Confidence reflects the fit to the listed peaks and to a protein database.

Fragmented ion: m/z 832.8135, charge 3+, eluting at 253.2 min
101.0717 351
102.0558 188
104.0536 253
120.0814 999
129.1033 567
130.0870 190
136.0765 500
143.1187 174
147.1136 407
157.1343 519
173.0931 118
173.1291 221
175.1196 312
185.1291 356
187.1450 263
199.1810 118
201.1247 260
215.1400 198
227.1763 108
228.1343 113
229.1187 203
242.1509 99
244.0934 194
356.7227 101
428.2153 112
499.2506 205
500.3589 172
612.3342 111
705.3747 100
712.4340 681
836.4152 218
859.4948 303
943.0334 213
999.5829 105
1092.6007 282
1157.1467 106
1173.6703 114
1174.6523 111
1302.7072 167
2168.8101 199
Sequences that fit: {"AIQDAILEVLKEGSGLFPDLLVR": "near certain"}
Modifications: none; Theoretical neutral mass: 2495.3999 Da; Error: +7.5 ppm; Cleavages seen: 11 of 22; Precursor neutral mass: 2495.419 Da
Fragment matches: 175.12 y1+; 500.36 y4+; 712.43 y6+; 356.72 y6++; 859.49 y7+; 1173.67 y11+; 1302.71 y12+; 943.03 y17++; 999.58 y18++; 1092.60 y20++; 185.13 b2+; 428.22 b4+; 499.25 b5+; 612.33 b6+; 157.13 a2+; 199.18 internal IL-CO; 201.12 internal EV-CO; 227.18 internal IL; 229.12 internal EV; 242.15 internal IQ; 244.09 internal QD; 101.07 immonium Q; 102.06 immonium E; 120.08 immonium F

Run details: Derived from Homo sapiens. Recorded for this sample: material: cell line; strain: TYKNU. Peptides were generated by digestion with trypsin. MS/MS fragmentation: HCD.